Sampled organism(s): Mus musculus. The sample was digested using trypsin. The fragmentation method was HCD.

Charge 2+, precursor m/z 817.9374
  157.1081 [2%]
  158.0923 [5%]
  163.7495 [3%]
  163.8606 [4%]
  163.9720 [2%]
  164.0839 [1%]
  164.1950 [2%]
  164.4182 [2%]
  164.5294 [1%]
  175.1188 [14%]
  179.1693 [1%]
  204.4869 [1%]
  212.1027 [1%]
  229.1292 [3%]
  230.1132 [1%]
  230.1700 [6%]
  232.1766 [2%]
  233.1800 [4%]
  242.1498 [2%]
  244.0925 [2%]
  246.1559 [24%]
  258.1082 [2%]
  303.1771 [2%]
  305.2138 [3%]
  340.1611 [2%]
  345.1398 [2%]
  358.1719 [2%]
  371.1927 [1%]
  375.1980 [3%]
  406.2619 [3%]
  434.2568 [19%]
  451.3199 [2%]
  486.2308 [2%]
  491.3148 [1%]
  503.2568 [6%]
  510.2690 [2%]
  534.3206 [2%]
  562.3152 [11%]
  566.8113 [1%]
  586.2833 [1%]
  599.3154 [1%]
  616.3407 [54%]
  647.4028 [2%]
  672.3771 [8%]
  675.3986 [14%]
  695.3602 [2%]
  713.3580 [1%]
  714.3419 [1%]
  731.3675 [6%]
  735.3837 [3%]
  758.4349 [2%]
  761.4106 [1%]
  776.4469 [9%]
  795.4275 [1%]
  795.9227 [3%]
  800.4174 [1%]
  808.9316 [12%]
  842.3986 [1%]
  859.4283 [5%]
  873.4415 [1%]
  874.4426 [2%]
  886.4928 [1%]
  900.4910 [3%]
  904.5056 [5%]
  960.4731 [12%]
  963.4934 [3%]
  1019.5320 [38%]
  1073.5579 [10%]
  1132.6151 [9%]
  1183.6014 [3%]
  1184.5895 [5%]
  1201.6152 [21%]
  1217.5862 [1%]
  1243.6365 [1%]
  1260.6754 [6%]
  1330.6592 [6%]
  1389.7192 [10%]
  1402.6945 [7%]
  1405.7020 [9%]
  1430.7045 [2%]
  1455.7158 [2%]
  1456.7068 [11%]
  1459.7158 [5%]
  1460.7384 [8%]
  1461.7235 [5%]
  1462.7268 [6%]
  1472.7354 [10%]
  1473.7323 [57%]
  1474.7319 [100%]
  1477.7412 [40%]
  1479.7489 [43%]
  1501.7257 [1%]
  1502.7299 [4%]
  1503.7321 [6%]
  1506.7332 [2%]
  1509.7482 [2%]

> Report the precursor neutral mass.
First m/z − 1.00728, then × 2: 1633.860 Da.

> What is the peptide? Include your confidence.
{"(tmtpro)-EQLTQDLQEAR": 0.99}

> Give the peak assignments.
616.3407 [y5]; 1019.5320 [b6]; 246.1559 [y2]; 1201.6152 [y10]; 434.2568 [b1]; 175.1188 [y1]; 675.3986 [b3]; 808.9316 [prec-H2O(2+)]; 960.4731 [y8]; 562.3152 [b2]; 1389.7192 [b9]; 1073.5579 [y9]; 776.4469 [b4]; 1132.6151 [b7]; 503.2568 [y4]; 1260.6754 [b8]; 731.3675 [y6]; 904.5056 [b5]; 859.4283 [y7]; 1184.5895 [y10-NH3]; 158.0923 [y1-NH3]; 229.1292 [y2-NH3]; 406.2619 [a1]; 305.2138 [intact tag]; 1183.6014 [y10-H2O]; 375.1980 [y3]; 345.1398 [int. TQD]; 647.4028 [a3]; 258.1082 [int. QE]; 534.3206 [a2]; 486.2308 [y4-NH3]; 244.0925 [int. QD]; 242.1498 [int. QL]; 758.4349 [b4-H2O]; 358.1719 [y3-NH3]; 157.1081 [y1-H2O]; 714.3419 [y6-NH3]; 230.1132 [int. TQ]; 842.3986 [y7-NH3]; 1243.6365 [b8-NH3]; 599.3154 [y5-NH3]; 713.3580 [y6-H2O]; 886.4928 [b5-H2O]; 371.1927 [int. LQE]; 212.1027 [int. TQ-H2O]

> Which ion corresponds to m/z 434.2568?
m/z 434.2568 represents b1, namely the first residue (E), charge 1+.

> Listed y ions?
y1, y2, y3, y4, y5, y6, y7, y8, y9 and y10.